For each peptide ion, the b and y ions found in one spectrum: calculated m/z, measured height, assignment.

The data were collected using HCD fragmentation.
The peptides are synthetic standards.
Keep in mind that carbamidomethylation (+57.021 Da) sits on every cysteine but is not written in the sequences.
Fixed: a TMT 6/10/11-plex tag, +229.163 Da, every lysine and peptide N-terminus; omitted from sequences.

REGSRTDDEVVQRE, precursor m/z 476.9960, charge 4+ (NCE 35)
193.639	37	b1^2
344.519	888	b7^3
382.862	999	b8^3
425.876	333	b9^3
432.220	259	y3
458.899	185	b10^3
491.921	111	b11^3
516.275	37	b7^2
531.289	370	y4
534.608	37	b12^3
573.789	74	b8^2
630.357	111	y5
638.310	148	b9^2
687.844	111	b10^2
759.400	185	y6
874.427	111	y7

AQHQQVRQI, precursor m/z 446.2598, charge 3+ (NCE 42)
132.102	21	y1
283.666	86	b3^2
301.207	612	b1
347.695	129	b4^2
411.725	54	b5^2
416.262	75	y3
429.266	999	b2
515.330	118	y4
566.325	172	b3
643.389	161	y5
771.447	118	y6

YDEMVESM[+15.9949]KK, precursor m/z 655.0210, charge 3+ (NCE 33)
367.270	309	y2^2
376.276	476	y1
393.234	404	b1
440.788	48	y3^2
484.304	571	y4^2
508.260	999	b2
548.825	143	y5^2
598.360	166	y6^2
637.303	476	b3
663.880	285	y7^2
728.401	404	y8^2
733.534	95	y2
768.344	238	b4
785.915	262	y9^2
794.394	143	b9^2
996.455	214	b6

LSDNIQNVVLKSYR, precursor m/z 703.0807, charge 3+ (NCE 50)
175.119	260	y1
338.182	70	y2
343.254	270	b1
425.214	80	y3
430.286	160	b2
545.313	999	b3
659.356	889	b4
772.440	140	b5
782.472	30	y4
895.556	50	y5
900.499	80	b6
994.625	50	y6
1014.542	70	b7
1093.693	30	y7
1113.610	10	b8
1207.736	30	y8
1335.795	20	y9

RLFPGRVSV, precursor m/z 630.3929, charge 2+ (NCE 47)
118.086	449	y1
205.118	938	y2
372.242	184	b4^2
386.271	999	b1
400.753	245	b5^2
460.288	163	y4
478.803	612	b6^2
499.355	224	b2
517.309	122	y5
571.853	245	b8^2
614.362	673	y6
646.424	143	b3
761.430	245	y7
800.498	652	b5
874.515	347	y8